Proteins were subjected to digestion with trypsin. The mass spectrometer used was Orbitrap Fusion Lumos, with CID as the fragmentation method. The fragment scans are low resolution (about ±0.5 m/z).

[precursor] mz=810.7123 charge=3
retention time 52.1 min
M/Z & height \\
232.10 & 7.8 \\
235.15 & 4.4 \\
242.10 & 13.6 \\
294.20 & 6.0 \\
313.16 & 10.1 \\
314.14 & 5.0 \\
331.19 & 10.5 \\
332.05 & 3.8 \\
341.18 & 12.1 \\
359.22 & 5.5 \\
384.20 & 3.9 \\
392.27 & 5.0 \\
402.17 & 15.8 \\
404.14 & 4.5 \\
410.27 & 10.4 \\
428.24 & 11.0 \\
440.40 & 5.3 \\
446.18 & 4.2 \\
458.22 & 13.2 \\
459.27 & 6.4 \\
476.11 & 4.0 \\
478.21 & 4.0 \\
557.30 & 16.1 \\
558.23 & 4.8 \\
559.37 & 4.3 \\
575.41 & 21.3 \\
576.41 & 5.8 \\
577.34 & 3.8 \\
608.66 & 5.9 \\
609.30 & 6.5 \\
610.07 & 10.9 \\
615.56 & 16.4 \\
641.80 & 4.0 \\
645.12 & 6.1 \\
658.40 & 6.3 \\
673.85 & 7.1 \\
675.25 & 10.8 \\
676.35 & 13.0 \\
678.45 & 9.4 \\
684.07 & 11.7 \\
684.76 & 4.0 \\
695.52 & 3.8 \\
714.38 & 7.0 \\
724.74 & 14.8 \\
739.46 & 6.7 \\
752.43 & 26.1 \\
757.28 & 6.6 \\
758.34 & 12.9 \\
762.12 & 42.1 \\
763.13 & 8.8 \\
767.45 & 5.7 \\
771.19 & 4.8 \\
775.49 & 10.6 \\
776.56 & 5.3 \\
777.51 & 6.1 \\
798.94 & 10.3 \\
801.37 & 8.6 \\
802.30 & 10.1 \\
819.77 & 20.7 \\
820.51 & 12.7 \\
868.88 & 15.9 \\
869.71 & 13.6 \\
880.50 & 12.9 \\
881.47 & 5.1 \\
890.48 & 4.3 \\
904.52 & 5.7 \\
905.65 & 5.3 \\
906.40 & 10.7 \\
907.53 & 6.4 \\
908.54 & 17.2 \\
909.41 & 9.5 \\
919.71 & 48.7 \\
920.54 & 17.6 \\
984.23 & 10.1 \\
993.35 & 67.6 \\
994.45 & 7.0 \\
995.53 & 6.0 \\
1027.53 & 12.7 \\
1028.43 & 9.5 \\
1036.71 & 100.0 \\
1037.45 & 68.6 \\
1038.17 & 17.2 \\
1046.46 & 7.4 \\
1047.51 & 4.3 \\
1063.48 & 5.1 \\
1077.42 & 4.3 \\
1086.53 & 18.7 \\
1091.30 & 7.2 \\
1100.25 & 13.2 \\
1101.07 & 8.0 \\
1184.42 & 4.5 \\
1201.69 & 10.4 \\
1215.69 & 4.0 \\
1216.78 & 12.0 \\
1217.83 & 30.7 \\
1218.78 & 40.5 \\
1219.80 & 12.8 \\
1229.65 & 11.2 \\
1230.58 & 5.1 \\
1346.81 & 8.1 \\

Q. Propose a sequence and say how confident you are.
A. TGTVSFTVDGVHPHDAMSIMDGR
Confidence: confident

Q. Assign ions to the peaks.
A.
- 242.10: b3-H2O
- 341.18: b4-H2O
- 359.22: b4
- 428.24: b5-H2O
- 446.18: b5
- 478.21: y4
- 615.56: y11(2+)
- 676.35: b7-H2O
- 678.45: y6
- 684.07: y12(2+)
- 758.34: y21(3+)
- 762.12: y14(2+)
- 775.49: b8-H2O
- 776.56: b8-H2O M+1
- 819.77: y15(2+)
- 868.88: y16(2+)
- 880.50: y8
- 881.47: y8 M+1
- 890.48: b9-H2O
- 908.54: b9
- 909.41: b9 M+1
- 919.71: y17(2+)
- 993.35: y18(2+)
- 1036.71: y19(2+)
- 1100.25: b21(2+)
- 1201.69: b12
- 1229.65: y11
- 1230.58: y11 M+1

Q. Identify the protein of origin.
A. cysteine desulfurase (L860_05230, A0A9X5LUJ4), residues 328 to 350 (not unique: other genes encoding it, 1).

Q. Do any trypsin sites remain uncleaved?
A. Zero missed sites.

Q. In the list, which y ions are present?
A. y4, y6, y8, y11, y12, y14, y15, y16, y17, y18, y19 and y21.

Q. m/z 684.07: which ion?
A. The ion observed at m/z 684.07 is y12(2+). It represents the last 12 residues (HPHDAMSIMDGR), charge 2+.